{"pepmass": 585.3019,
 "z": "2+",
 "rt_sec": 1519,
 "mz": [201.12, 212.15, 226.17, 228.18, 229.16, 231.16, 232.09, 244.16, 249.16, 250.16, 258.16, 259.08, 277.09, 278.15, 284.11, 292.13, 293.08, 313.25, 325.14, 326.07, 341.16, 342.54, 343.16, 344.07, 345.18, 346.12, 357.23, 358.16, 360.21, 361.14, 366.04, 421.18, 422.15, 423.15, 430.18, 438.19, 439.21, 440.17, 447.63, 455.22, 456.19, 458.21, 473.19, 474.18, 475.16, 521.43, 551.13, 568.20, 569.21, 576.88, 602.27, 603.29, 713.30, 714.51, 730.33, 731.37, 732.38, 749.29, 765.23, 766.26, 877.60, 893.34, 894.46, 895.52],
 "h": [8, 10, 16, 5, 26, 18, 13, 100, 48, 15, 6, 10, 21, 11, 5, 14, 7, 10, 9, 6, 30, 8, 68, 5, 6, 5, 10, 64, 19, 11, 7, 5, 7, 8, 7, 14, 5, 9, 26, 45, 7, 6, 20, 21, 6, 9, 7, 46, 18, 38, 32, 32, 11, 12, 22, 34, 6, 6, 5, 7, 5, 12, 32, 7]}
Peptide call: EFYQEIGRK
Probability correct: 99%
Elemental formula: C53H80N14O16 | Calculated monoisotopic mass: 1168.5877 Da | Intensity explained: 31% | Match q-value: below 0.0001 | From protein: Glucose starvation-inducible protein B (gsiB, P26907) | Species: Bacillus subtilis | Order not shown by the fragments: E1-F2, G7-K9
Peak labels: 360.21 [y3]; 473.19 [y4]; 602.27 [y5]; 730.33 [y6]; 893.34 [y7]; 277.09 [b2]; 440.17 [b3]; 568.20 [b4]; 343.16 [y3-NH3]; 713.30 [y6-NH3]; 259.08 [b2-H2O]; 422.15 [b3-H2O]; 551.13 [b4-NH3]; 249.16 [a2]; 569.21 [b4 M+1]

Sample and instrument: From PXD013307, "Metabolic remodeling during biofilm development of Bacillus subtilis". The biological material was derived from Bacillus subtilis subsp. subtilis NCIB 3610 = ATCC 6051 = DSM 10. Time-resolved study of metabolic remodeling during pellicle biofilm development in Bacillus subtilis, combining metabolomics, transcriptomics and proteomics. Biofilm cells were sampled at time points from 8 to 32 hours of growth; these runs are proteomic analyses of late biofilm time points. Sample details: strain: NCIB 3610; material: pellicle biofilm cells; time: 32 h. The peptides result from digestion with trypsin. Fragmentation method: HCD. Fragment m/z values are accurate only to about 0.5.